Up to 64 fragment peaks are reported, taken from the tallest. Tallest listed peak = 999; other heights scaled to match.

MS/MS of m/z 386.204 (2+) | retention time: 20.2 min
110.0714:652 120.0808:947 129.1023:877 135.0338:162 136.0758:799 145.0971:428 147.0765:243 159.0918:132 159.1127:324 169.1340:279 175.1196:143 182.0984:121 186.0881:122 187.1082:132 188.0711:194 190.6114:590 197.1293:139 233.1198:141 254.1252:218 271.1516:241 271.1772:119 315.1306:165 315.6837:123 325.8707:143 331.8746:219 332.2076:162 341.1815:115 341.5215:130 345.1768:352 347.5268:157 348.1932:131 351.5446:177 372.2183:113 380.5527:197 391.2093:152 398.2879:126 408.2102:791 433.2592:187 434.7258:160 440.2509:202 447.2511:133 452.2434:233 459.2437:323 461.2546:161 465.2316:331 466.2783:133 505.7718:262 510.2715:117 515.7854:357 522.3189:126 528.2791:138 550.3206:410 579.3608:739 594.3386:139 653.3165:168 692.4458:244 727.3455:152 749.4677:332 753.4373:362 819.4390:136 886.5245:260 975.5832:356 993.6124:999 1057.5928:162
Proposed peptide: TAAPVGQGA
Match probability: 0.90
Monoisotopic mass: 770.3923 Da
Intensity explained: 8%
Residues the ladder does not order: T1-A3, G6-Q7, G8-A9
Ions assigned: 145.0971 is a(2); 147.0765 is y(2); 315.1306 is y(4)-17; 341.1815 is b(4); 440.2509 is b(5); 528.2791 is y(6); 653.3165 is y(8)-17
Another precursor seems to contribute: NRHGLIRKY (3+), giving 271.1516 is b(2); 408.2102 is b(3); 465.2316 is b(4); 466.2783 is y(3); 579.3608 is y(4); 692.4458 is y(5); 749.4677 is y(6); 886.5245 is y(7)

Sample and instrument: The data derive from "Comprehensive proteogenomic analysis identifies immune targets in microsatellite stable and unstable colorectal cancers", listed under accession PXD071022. The origin of the sample is Homo sapiens. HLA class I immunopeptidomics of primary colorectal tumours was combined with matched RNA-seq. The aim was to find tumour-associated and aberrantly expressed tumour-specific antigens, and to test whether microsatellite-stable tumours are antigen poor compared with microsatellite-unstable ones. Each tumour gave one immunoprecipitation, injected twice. The sample: material: primary tumor tissue (colon); clinical group: colorectal adenocarcinoma; extract: HLA class I peptides (W6/32 immunoprecipitation). The samples were not digested with a protease. Analysis was carried out on Orbitrap Ascend.